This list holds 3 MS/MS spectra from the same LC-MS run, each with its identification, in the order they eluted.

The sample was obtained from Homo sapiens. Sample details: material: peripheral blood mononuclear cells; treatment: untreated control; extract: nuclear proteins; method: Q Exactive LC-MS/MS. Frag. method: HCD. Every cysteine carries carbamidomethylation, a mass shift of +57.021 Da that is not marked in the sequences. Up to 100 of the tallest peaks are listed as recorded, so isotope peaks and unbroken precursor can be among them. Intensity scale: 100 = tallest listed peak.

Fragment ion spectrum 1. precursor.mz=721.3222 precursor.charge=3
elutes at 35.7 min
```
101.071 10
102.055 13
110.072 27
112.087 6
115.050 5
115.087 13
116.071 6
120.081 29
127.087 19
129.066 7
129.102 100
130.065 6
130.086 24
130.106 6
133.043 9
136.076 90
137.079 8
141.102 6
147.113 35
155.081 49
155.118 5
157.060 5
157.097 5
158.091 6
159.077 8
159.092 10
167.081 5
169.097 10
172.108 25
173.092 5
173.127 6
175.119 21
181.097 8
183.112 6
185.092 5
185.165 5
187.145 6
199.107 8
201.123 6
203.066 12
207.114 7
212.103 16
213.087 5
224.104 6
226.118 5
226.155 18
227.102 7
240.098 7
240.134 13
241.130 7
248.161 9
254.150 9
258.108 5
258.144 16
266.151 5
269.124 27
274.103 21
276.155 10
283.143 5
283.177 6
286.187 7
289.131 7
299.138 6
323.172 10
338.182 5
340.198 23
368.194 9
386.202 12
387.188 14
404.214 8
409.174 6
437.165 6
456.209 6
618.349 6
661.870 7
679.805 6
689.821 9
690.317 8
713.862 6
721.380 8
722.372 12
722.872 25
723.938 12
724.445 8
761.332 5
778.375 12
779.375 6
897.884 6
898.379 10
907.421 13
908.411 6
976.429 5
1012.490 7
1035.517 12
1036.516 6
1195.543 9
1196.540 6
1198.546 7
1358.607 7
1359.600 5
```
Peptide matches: {"GGPGVSDAYYCKECTIQEK": "99%"}
Mods: only the fixed ones
Bond coverage: 14 of 18
Peak identities:
* 101.071 = Q immonium
* 102.055 = E immonium
* 115.050 = b2
* 129.102 = y1-H2O
* 130.086 = y1-NH3
* 130.106 = y1-H2O+i
* 133.043 = C(cam) immonium
* 136.076 = Y immonium
* 137.079 = Y immonium+i
* 147.113 = y1
* 212.103 = b3
* 241.130 = a4
* 254.150 = internal PGV
* 258.144 = y2-H2O
* 269.124 = b4
* 274.103 = internal SDA
* 276.155 = y2
* 340.198 = a5
* 368.194 = b5
* 386.202 = y3-H2O
* 387.188 = y3-NH3
* 404.214 = y3
* 437.165 = internal SDAY
* 456.209 = internal PGVSD
* 618.349 = y5
* 679.805 = y10(2+)
* 761.332 = y11(2+)
* 778.375 = y6
* 779.375 = y6+i
* 897.884 = y14(2+)
* 898.379 = y14(2+)+i
* 907.421 = y7
* 1035.517 = y8
* 1036.516 = y8+i
* 1195.543 = y9
* 1196.540 = y9+i
* 1358.607 = y10
* 1359.600 = y10+i

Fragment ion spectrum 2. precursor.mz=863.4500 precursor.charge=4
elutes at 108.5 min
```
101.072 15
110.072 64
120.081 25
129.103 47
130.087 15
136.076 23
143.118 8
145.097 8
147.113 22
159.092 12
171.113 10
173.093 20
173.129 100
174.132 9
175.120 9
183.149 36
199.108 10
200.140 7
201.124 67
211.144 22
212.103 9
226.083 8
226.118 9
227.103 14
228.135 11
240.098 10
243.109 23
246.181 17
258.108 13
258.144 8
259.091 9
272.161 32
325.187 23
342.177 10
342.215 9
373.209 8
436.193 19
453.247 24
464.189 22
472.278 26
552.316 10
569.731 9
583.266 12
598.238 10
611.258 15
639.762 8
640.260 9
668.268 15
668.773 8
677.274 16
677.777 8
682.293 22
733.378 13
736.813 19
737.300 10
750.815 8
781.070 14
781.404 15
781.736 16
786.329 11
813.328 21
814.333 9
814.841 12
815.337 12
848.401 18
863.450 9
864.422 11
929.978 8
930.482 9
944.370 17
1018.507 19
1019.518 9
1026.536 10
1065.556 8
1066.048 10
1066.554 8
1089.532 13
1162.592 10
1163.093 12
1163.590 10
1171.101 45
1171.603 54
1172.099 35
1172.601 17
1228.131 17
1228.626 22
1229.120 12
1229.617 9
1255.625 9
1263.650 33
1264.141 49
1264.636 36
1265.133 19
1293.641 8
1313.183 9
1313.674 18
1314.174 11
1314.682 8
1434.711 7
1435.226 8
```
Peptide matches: {"TVATPLNQVANPNSAIFGGARPREEVVQKEQE via the M+1 peak": "85%"}
Mods: none
Bond coverage: 9 of 31
Peak identities:
* 101.072 = Q immonium
* 120.081 = F immonium
* 173.129 = a2
* 174.132 = a2+i
* 201.124 = b2
* 258.108 = y2-H2O
* 259.091 = y2-NH3
* 272.161 = b3
* 325.187 = internal PLN
* 342.177 = internal NQV
* 373.209 = b4
* 453.247 = internal PLNQ
* 552.316 = internal PLNQV
* 781.070 = y21(3+)
* 781.404 = y21(3+)+i
* 781.736 = y21(3+)+2i
* 929.978 = y16(2+)
* 930.482 = y16(2+)+i
* 1026.536 = y28(3+)
* 1065.556 = y19(2+)
* 1066.048 = y19(2+)+i
* 1066.554 = y19(2+)+2i
* 1162.592 = y21-NH3(2+)
* 1163.093 = y21-NH3(2+)+i
* 1163.590 = y21-NH3(2+)+2i
* 1171.101 = y21(2+)
* 1171.603 = y21(2+)+i
* 1172.099 = y21(2+)+2i
* 1172.601 = y21(2+)+3i
* 1228.131 = y22(2+)
* 1228.626 = y22(2+)+i
* 1229.120 = y22(2+)+2i
* 1229.617 = y22(2+)+3i
* 1255.625 = y10-H2O
* 1263.650 = y23(2+)
* 1264.141 = y23(2+)+i
* 1264.636 = y23(2+)+2i
* 1265.133 = y23(2+)+3i
* 1313.183 = y24(2+)
* 1313.674 = y24(2+)+i
* 1314.174 = y24(2+)+2i
* 1314.682 = y24(2+)+3i

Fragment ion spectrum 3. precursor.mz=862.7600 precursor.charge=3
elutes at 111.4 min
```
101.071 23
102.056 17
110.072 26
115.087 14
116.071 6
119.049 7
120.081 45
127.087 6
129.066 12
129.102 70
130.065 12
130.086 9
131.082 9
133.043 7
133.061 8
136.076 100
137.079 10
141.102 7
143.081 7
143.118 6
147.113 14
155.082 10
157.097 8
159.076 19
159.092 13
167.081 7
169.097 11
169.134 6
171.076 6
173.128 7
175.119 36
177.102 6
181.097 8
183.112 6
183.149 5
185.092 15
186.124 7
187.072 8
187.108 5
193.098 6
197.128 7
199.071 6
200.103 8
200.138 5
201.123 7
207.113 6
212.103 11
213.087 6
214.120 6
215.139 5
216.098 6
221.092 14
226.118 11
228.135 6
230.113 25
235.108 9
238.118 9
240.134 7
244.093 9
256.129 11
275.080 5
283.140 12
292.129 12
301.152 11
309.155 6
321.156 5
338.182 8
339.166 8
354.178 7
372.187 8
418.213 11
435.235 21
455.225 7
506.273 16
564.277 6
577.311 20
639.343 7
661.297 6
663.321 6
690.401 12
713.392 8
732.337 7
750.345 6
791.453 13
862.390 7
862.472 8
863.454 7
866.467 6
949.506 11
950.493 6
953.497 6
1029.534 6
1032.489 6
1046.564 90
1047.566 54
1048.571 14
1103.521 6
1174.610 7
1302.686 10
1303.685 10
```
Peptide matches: {"SAAAATGSYGAAAAYGAQPSATLAAPYR": "99%"}
Mods: none
Bond coverage: 15 of 27
Peak identities:
* 101.071 = Q immonium
* 115.087 = internal AA-CO
* 129.066 = internal GA
* 131.082 = a2
* 136.076 = Y immonium
* 137.079 = Y immonium+i
* 141.102 = internal AP-CO
* 143.081 = internal AA
* 157.097 = internal PS-CO
* 159.076 = b2
* 167.081 = internal PS-H2O
* 169.097 = internal AP
* 175.119 = y1
* 185.092 = internal PS
* 193.098 = internal YG-CO
* 197.128 = internal TL-H2O
* 200.103 = internal AQ
* 207.113 = internal AY-CO
* 212.103 = b3-H2O
* 214.120 = internal AAA
* 215.139 = internal TL
* 221.092 = internal YG
* 226.118 = internal QP
* 230.113 = b3
* 235.108 = internal AY
* 238.118 = internal PSA-H2O
* 240.134 = internal AAP
* 256.129 = internal PSA
* 283.140 = b4-H2O
* 292.129 = internal YGA
* 301.152 = b4
* 321.156 = y2-NH3
* 338.182 = y2
* 354.178 = b5-H2O
* 372.187 = b5
* 418.213 = y3-NH3
* 435.235 = y3
* 455.225 = b6-H2O
* 506.273 = y4
* 577.311 = y5
* 690.401 = y6
* 791.453 = y7
* 949.506 = y9
* 1029.534 = y10-NH3
* 1032.489 = b13-H2O
* 1046.564 = y10
* 1047.566 = y10+i
* 1048.571 = y10+2i
* 1103.521 = b14-H2O
* 1174.610 = y11
* 1302.686 = y13
* 1303.685 = y13+i